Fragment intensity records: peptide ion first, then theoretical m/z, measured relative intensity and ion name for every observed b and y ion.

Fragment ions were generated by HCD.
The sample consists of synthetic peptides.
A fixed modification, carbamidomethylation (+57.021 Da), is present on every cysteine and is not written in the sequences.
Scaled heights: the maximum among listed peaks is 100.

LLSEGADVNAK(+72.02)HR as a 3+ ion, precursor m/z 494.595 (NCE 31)
156.59	3	y2 2+
175.12	36	y1
227.18	58	b2
256.65	2	y3 2+
292.17	3	y4 2+
312.18	36	y2
314.21	6	b3
349.19	7	y5 2+
398.72	15	y6 2+
443.25	3	b4
456.24	15	y7 2+
491.76	8	y8 2+
512.29	30	y3
520.27	66	y9 2+
571.31	1	b6
583.33	35	y4
584.79	22	y10 2+
585.80	4	b11 2+
628.30	100	y11 2+
684.85	14	y12 2+
686.34	6	b7
697.37	65	y5
796.44	28	y6
911.47	37	y7
982.51	6	y8
1039.53	29	y9
1168.57	3	y10
1170.60	1	b11
1255.60	1	y11

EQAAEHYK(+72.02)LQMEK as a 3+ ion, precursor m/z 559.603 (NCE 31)
147.11	60	y1
258.11	13	b2
268.13	7	y4 2+
276.16	21	y2
324.67	1	y5 2+
407.20	29	y3
424.73	4	y6 2+
515.24	1	b8 2+
535.25	14	y4
574.79	45	y8 2+
639.31	14	y9 2+
648.34	26	y5
666.28	2	b6
674.83	55	y10 2+
701.33	11	b11 2+
710.35	100	y11 2+
774.38	4	y12 2+
848.45	20	y6
1011.52	32	y7
1029.46	1	b8
1142.55	1	b9
1148.58	6	y8
1270.61	1	b10
1277.62	1	y9

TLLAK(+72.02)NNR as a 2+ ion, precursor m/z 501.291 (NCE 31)
175.12	100	y1
215.14	83	b2
289.16	2	y2
300.19	1	b5 2+
302.16	2	y4 2+
328.22	6	b3
337.68	3	y5 2+
394.22	9	y6 2+
450.77	1	y7 2+
599.38	1	b5
603.32	15	y4
674.36	34	y5
787.44	57	y6
827.46	1	b7
900.53	1	y7

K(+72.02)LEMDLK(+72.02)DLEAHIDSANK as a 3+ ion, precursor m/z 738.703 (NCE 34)
147.11	40	y1
261.16	37	y2
314.21	94	b2
332.19	11	y3
392.70	16	y7 2+
419.22	59	y4
428.22	8	y8 2+
443.25	95	b3
534.25	52	y5
549.28	9	y10 2+
559.28	7	b8 2+
574.29	11	b4
606.80	5	y11 2+
647.34	43	y6
680.34	5	b10 2+
689.32	28	b5
706.85	26	y12 2+
763.40	31	y13 2+
784.39	78	b12 2+
784.39	78	y7
802.40	19	b6
820.91	26	y14 2+
855.43	69	y8
886.43	27	y15 2+
941.96	18	b15 2+
950.95	28	y16 2+
984.47	59	y9
1002.52	6	b7
1007.49	20	y17 2+
1097.56	46	y10
1117.54	8	b8
1212.59	100	y11
1412.70	46	y12
1525.79	12	y13
1640.81	13	y14

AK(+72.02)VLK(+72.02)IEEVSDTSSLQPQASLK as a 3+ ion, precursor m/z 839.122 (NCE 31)
147.11	22	y1
260.20	5	y2
272.16	33	b2
322.19	4	y6 2+
342.72	4	b5 2+
347.23	19	y3
371.23	36	b3
418.27	17	y4
463.78	18	b7 2+
484.31	19	b4
528.30	11	b8 2+
577.84	9	b9 2+
637.83	2	y12 2+
643.38	100	y6
684.43	48	b5
771.44	31	y7
797.51	27	b6
884.52	18	y8
926.56	5	b7
971.55	21	y9
985.52	3	b17 2+
1055.60	25	b8
1058.58	15	y10
1154.67	7	b9
1159.63	8	y11
1241.70	4	b10
1274.66	1	y12
1361.69	15	y13
1631.84	1	b14

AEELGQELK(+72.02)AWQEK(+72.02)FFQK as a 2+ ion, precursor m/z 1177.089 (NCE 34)
147.11	13	y1
201.09	100	b2
275.17	22	y2
330.13	60	b3
422.24	43	y3
569.31	53	y4
628.29	8	b6
757.34	15	b7
769.42	41	y5
898.47	34	y6
1026.53	25	y7
1141.57	7	y17 2+
1141.57	7	b10
1212.60	38	y8
1283.64	39	y9
1483.76	18	y10
1596.84	8	y11
1725.88	8	y12

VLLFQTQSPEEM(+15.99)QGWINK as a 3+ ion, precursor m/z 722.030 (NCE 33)
147.11	24	y1
213.16	20	b2
326.24	12	b3
560.32	39	y4
702.42	52	b6
830.48	30	b7
892.43	7	y7
917.51	100	b8

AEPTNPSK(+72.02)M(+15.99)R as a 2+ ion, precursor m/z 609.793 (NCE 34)
175.12	11	y1
201.09	17	b2
298.14	2	b3
322.15	4	y2
353.68	14	y5 2+
399.19	4	b4
410.70	5	y6 2+
461.23	2	y7 2+
509.75	83	y8 2+
513.23	3	b5
522.27	6	y3
706.36	100	y5
820.40	47	y6
1018.50	31	y8

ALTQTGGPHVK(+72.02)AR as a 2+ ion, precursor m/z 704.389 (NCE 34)
175.12	13	y1
185.13	35	b2
246.16	14	y2
286.18	13	b3
390.23	7	y6 2+
414.23	2	b4
418.74	5	y7 2+
446.27	37	y3
447.25	13	y8 2+
497.78	29	y9 2+
515.28	2	b5
545.34	19	y4
561.80	10	y10 2+
572.30	1	b6
581.81	3	b11 2+
612.33	43	y11 2+
617.33	1	b12 2+
629.33	1	b7
668.87	6	y12 2+
682.40	7	y5
779.45	39	y6
836.47	33	y7
863.44	9	b9
893.50	99	y8
962.51	5	b10
994.54	100	y9
1122.60	32	y10
1162.62	6	b11
1223.65	30	y11
1233.66	2	b12

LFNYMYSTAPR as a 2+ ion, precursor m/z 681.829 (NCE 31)
175.12	58	y1
261.16	100	b2
272.17	42	y2
343.21	28	y3
375.20	21	b3
444.26	26	y4
531.29	32	y5
538.27	10	b4
669.31	3	b5
694.35	32	y6
825.39	26	y7
832.37	5	b6
988.46	4	y8
1020.45	1	b8
1102.50	11	y9
1249.57	2	y10

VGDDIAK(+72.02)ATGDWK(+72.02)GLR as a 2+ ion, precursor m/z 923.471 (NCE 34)
157.10	15	b2
175.12	88	y1
272.12	22	b3
288.20	10	y2
345.22	19	y3
387.15	61	b4
472.24	26	b9 2+
545.34	13	y4
571.27	9	b6
731.42	92	y5
846.45	12	y6
903.47	46	y7
1004.52	56	y8
1075.55	100	y9
1275.67	65	y10
1346.71	77	y11
1459.79	8	y12

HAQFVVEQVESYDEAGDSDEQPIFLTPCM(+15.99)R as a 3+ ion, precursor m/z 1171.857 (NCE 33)
175.12	45	y1
209.10	30	b2
322.15	11	y2
337.16	21	b3
484.23	48	b4
583.30	100	b5
584.29	29	b10 2+
682.37	88	b6
811.41	59	b7
939.47	84	b8
1038.54	76	b9
1167.58	52	b10
1254.61	26	b11
1417.64	13	b25 2+
1417.67	13	b12
1532.70	18	b13
1661.74	12	b14
1732.78	15	b15

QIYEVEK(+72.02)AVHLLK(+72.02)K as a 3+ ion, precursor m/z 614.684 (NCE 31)
147.11	64	y1
242.15	100	b2
347.23	39	y2
355.73	14	y5 2+
405.21	3	b3
405.27	4	y6 2+
440.78	3	y7 2+
460.31	43	y3
534.26	9	b4
540.84	31	y8 2+
573.40	39	y4
605.36	63	y9 2+
633.32	6	b5
654.90	92	y10 2+
691.87	3	b11 2+
719.42	42	y11 2+
762.37	6	b6
800.95	67	y12 2+
809.52	24	y6
848.47	4	b13 2+
880.56	28	y7
1080.68	20	y8
1132.59	4	b9
1209.72	24	y9
1308.79	13	y10
1437.83	1	y11